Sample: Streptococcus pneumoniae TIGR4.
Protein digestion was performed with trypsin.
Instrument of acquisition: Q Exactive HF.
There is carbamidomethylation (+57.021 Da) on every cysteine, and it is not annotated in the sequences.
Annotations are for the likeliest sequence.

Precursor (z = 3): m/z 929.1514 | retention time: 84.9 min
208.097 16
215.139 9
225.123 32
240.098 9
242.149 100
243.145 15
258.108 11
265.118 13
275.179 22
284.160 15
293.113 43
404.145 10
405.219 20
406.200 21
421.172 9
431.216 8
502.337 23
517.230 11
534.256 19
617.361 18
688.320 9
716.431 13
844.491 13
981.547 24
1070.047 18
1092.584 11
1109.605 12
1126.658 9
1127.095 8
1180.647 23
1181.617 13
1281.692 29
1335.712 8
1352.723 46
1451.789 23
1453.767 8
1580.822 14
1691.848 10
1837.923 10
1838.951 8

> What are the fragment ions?
502.337  y4
617.361  y5
716.431  y6
844.491  y7
981.547  y8
1109.605  y9
1180.647  y10
1281.692  y11
1352.723  y12
1451.789  y13
1580.822  y14
1837.923  y16
1070.047  y19++
242.149  b2
405.219  b3
534.256  b4
1092.584  y9-NH3
1335.712  y12-NH3
1691.848  y15-NH3
225.123  b2-NH3
517.230  b4-NH3
215.139  TL internal
240.098  EQ-H2O internal
258.108  EQ internal
265.118  YE-CO internal
293.113  YE internal
421.172  QYE internal
431.216  EIST internal

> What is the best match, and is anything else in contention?
1. LQYEISTLEQEVATAQHQVDNLKK	99%

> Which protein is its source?
Pneumococcal surface protein A (pspA, A0A0H2UMZ8), residues 210 to 233.

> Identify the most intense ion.
The ion b2 accounts for m/z 242.149: the first 2 residues (LQ), charge 1+.

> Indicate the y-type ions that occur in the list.
y4, y5, y6, y7, y8, y9, y10, y11, y12, y13, y14, y16 and y19.

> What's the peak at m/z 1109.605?
The ion y9 gives the peak at m/z 1109.605; it corresponds to the last 9 residues (QHQVDNLKK), charge 1+.